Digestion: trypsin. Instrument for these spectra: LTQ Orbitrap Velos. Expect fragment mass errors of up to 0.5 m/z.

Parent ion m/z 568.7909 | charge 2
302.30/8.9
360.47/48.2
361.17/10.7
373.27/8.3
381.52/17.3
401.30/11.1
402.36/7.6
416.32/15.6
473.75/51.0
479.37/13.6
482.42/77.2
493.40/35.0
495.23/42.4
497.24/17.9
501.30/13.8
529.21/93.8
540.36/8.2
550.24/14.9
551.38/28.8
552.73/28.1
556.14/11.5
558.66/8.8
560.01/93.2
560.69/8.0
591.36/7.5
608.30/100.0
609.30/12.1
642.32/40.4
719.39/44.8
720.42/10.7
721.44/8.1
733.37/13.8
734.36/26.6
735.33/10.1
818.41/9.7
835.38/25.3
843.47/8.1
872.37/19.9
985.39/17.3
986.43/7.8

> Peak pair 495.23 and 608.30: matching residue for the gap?
Between the peaks lies a gap of 113.07, matching leucine or isoleucine (L/I), for which the residue mass is 113.08.

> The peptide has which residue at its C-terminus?
Lysine, symbol K.

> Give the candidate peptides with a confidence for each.
(ac)-MQNIINSFK - confident, 99%

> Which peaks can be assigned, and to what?
y6^2 (361.17) | y8^2 (482.42) | y4 (495.23) | b4 (529.21) | precursor-H2O^2 (560.01) | y5-NH3 (591.36) | y5 (608.30) | y5 iso1 (609.30) | b5 (642.32) | y6 (721.44) | y7-NH3 (818.41) | y7 (835.38) | b7 (843.47)

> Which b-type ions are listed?
b4, b5 and b7.

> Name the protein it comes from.
Ubiquitin-like-conjugating enzyme ATG3 (BEMITA_LOCUS6900, A0A9P0AB27), residues 1 to 9.

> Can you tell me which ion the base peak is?
What appears at m/z 608.30 is y5, namely the last 5 residues (INSFK), charge 1+.